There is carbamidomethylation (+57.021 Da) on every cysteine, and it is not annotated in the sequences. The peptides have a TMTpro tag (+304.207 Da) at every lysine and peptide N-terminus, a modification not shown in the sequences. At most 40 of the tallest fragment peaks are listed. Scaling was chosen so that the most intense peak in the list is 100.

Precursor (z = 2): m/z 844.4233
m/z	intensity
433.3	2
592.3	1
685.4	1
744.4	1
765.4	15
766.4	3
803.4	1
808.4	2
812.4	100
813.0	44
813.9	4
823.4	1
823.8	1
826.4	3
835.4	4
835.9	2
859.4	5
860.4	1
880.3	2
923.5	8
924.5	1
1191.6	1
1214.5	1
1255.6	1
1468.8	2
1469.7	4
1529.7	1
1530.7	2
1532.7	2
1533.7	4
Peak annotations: b1 (433.3); y5 (765.4); y5 isotope (766.4); b4 (808.4); prec-H2O++ (835.4); y6 (880.3); b5 (923.5); b5 isotope (924.5); b7 (1214.5)
Possible identities:
1. QM[+15.9949]VEDYQWLR [90%]
Cleavages seen: 4 of 9
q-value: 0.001
From protein: Protein-tyrosine kinase 2-beta (PTK2B, Q14289)
Protein positions: 814-823
Taxon: Homo sapiens
Precursor neutral mass: 1686.832 Da
Stretches of unproven order: M2-E4, Y6-Q7, W8-R10

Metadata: Sample: Homo sapiens. Chemical proteomic (activity-based protein profiling) study of bicyclopyrrolidine acrylamide stereoprobes to find proteins they engage stereoselectively in human cancer cells, leading to a TRMT112 ligand that acts only in the METTL5 complex. These runs are fractions of one TMT multiplex from protein-directed ABPP in Ramos cells pretreated with non-alkyne competitors or DMSO and then with stereomatched alkyne probes. Sample conditions: strain: Ramos; material: cells; extract: streptavidin enrichment of probe-labelled proteins (protein-directed ABPP); method: TMT multiplex, MS3, Orbitrap; multiplexed conditions: DMSO or competitors FWG-1A, FWG-1B, FWG-2A, FWG-2B (50 µM, 3 h) followed by alkyne probes FWG-3A, FWG-3B, FWG-4A, FWG-4B (10 µM, 1 h); fraction: 06. The proteins underwent trypsin digestion. Fragmentation was done with CID. MS2 resolution: low (0.5 m/z tolerance).